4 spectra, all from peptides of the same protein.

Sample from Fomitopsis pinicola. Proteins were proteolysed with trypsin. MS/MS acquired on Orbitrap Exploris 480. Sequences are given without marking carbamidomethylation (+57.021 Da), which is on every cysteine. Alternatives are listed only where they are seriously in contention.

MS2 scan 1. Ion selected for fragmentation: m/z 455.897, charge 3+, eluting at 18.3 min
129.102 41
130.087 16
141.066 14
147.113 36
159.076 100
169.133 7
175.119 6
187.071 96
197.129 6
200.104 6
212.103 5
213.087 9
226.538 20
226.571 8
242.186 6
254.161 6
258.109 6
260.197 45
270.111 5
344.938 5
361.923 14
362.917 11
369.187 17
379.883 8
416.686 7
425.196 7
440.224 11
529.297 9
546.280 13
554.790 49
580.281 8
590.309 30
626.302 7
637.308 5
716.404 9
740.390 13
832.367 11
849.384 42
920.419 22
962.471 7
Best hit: DAAPRDPNGPDLK
ID confidence: 0.99
Other possibilities: none found
Peak labels: 129.102 y1-H2O, 130.087 y1-NH3, 147.113 y1, 159.076 a2, 187.071 b2, 212.103 int(PN), 213.087 int(DP), 242.186 y2-H2O, 254.161 int(PR), 258.109 b3, 260.197 y2, 369.187 int(PRD), 440.224 int(APRD), 529.297 y5, 546.280 y10-NH3 2+, 554.790 y10 2+, 580.281 int(PRDPN), 590.309 y11 2+, 637.308 int(PRDPNG), 740.390 y7

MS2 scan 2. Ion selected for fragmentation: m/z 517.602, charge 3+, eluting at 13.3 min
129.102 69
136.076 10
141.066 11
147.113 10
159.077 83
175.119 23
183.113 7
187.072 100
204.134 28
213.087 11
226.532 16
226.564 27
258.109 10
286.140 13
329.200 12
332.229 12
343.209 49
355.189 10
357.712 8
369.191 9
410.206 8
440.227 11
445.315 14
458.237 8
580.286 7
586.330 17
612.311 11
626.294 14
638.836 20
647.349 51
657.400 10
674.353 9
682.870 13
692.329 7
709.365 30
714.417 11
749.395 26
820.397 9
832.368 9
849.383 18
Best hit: DAAPRDPNGPDLKGK
ID confidence: 0.99
Other possibilities: none found
Peak labels: 129.102 y1-H2O, 147.113 y1, 159.077 a2, 187.072 b2, 204.134 y2, 213.087 int(DP), 258.109 b3, 329.200 y6 2+, 332.229 y3, 357.712 y7 2+, 369.191 int(PRD), 440.227 int(APRD), 445.315 y4, 580.286 int(PRDPN), 626.294 b6, 638.836 y12-NH3 2+, 647.349 y12 2+, 657.400 y6, 674.353 y13-NH3 2+, 682.870 y13 2+, 714.417 y7

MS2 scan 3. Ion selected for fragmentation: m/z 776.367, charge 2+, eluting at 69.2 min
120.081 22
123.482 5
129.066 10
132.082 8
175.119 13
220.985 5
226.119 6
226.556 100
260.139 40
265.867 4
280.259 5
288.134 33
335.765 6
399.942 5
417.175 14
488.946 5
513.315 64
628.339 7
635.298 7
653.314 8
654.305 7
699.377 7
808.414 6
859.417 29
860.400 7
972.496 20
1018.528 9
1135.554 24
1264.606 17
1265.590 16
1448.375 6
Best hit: TWEYLCADPQLR
ID confidence: 0.99
Other possibilities: none found
Peak labels: 175.119 y1, 226.119 int(PQ), 260.139 a2, 288.134 b2, 417.175 b3, 513.315 y4, 628.339 y5, 699.377 y6, 859.417 y7, 972.496 y8, 1135.554 y9, 1264.606 y10

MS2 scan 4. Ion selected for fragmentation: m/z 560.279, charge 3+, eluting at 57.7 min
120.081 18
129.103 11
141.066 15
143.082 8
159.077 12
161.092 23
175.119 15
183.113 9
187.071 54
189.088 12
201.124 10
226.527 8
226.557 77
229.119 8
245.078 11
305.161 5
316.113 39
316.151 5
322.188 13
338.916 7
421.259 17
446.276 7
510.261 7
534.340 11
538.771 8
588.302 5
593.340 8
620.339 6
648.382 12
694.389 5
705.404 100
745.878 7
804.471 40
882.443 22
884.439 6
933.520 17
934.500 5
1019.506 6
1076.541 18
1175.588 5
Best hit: TSSDLVGHGMTFTIGR
ID confidence: 0.99
Other possibilities: none found
Peak labels: 120.081 imm(F), 161.092 a2, 175.119 y1, 189.088 b2, 316.151 int(SDL), 446.276 y4, 510.261 y9 2+, 538.771 y10 2+, 588.302 y11 2+, 593.340 y5, 694.389 y6, 745.878 y14 2+, 882.443 y8, 1019.506 y9, 1076.541 y10, 1175.588 y11
Probable second peptide in the scan: ADEVGNLVFR, charge 2, m/z 560.29; its peaks: 187.071 b2, 316.113 b3, 322.188 y2, 421.259 y3, 534.340 y4, 648.382 y5, 705.404 y6, 804.471 y7, 933.520 y8

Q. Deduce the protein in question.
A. L-fuconate dehydratase (FOMPIDRAFT_1056027, S8DII5, Fomitopsis schrenkii).

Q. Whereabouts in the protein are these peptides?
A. TSSDLVGHGMTFTIGR (42-57), TWEYLCADPQLR (88-99), DAAPRDPNGPDLK (247-259), DAAPRDPNGPDLKGK (247-261).

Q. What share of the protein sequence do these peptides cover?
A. They account for 43 of the protein's 468 residues (9%).